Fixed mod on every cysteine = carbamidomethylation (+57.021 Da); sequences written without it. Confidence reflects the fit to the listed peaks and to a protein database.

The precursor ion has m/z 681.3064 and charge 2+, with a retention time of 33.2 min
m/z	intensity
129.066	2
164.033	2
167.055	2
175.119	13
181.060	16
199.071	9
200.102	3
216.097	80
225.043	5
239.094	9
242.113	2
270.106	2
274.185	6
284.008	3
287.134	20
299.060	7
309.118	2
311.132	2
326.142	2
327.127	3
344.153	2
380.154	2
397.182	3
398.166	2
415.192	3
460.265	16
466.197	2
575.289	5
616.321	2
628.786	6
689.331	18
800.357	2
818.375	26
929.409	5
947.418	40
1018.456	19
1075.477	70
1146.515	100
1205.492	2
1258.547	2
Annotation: y1 +R 175.12, y2 +V 274.19, y3 +W 460.27, y4 +D 575.29, y5 +N 689.33, y6 +E 818.38, y7 +E 947.42, y8 +A 1018.46, y9 +G 1075.48, y10 +A 1146.52, b2 +SQ 216.10, b3 +A 287.13, b4 +G 344.15, b5 +A 415.19, y7-H2O 929.41, y11-H2O++ 628.79, b2-NH3 199.07, b3-NH3 270.11, b4-H2O 326.14, b4-NH3 327.13, b5-H2O 397.18, b5-NH3 398.17, internal AG 129.07, internal QA 200.10
Interpretation: SQAGAEENDWVR
Probability: 99%
Close rivals: none close
Intensity explained: 88%; Bond coverage: 10 of 11; From protein: Protein canopy homolog 3 (CNPY3, Q9BT09); Protein positions: 33-44; Measured neutral mass: 1360.598 Da; Stretches of unproven order: S1-Q2

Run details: This sample is of Homo sapiens origin. The data were collected using HCD fragmentation.